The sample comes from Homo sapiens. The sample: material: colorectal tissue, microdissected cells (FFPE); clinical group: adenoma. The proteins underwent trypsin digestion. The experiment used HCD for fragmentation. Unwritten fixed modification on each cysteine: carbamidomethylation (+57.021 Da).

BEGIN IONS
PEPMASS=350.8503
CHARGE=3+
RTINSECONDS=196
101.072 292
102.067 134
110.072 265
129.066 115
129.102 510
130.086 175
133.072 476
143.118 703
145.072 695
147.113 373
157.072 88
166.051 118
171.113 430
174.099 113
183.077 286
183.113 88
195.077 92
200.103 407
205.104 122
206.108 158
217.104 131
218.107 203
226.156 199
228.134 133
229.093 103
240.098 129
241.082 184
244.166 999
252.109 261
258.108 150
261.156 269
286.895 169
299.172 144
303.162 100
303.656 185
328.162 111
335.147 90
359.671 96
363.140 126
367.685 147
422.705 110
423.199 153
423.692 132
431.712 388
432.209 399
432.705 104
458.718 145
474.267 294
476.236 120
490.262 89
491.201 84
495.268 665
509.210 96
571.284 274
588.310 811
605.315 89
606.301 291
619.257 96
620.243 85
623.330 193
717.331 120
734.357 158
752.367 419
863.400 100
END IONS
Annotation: 101.072 imm Q, 110.072 imm H, 129.102 y1-H2O, 130.086 y1-NH3, 143.118 a2, 147.113 y1, 171.113 b2, 200.103 internal AQ, 226.156 y2-H2O, 240.098 internal QE-H2O, 244.166 y2, 252.109 internal GGH, 258.108 internal QE, 299.172 b3, 303.656 y6-NH3++, 367.685 y7-H2O++, 431.712 y8-H2O++, 432.209 y8-NH3++, 476.236 y9++, 495.268 y5, 606.301 y6-NH3, 623.330 y6, 734.357 y7-H2O, 752.367 y7, 863.400 y8-NH3
Top candidate: VAQEQGGHPK (99%)
Modifications: none | Formula: C44H71N15O15 | Precursor error: +3.5 ppm | Explained intensity: 54% | Species: Homo sapiens | Neutral mass: 1049.529 Da